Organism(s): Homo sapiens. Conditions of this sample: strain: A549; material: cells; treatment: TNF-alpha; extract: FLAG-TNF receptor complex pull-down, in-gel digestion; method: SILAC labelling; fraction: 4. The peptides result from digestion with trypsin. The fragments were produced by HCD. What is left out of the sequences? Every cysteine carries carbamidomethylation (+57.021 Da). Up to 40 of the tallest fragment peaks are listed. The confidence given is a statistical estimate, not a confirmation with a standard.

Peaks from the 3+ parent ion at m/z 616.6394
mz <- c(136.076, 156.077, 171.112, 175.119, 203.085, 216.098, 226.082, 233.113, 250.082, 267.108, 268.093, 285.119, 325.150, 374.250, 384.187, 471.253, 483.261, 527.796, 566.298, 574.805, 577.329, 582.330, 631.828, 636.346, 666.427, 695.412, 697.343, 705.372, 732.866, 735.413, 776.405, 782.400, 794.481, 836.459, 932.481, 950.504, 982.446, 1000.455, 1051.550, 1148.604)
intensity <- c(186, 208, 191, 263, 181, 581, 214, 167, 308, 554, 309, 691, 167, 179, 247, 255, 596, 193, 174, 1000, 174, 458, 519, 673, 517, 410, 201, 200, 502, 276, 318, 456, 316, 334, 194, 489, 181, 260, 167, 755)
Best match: (ac)-NQVAMNPTNTVFDAKR (prob. 99%)
Calculated monoisotopic mass: 1846.8996 Da; Intensity explained: 62%; Backbone bonds with an ion: 12 of 15; Protein: Heat shock cognate 71 kDa protein (HSPA8, P11142); Location: 57-72; Taxon: Homo sapiens; Order not shown by the fragments: N1-Q2, F12-D13, A14-K15
Ion assignments: 175.12 y1; 374.25 y3; 636.35 y5; 735.41 y6; 836.46 y7; 950.50 y8; 1051.55 y9; 1148.60 y10; 574.81 y10(2+); 631.83 y11(2+); 697.34 y12(2+); 732.87 y13(2+); 782.40 y14(2+); 285.12 b2; 384.19 b3; 566.30 y10-NH3(2+); 267.11 b2-H2O; 268.09 b2-NH3; 171.11 int(VA); 203.09 int(AM); 216.10 int(TN)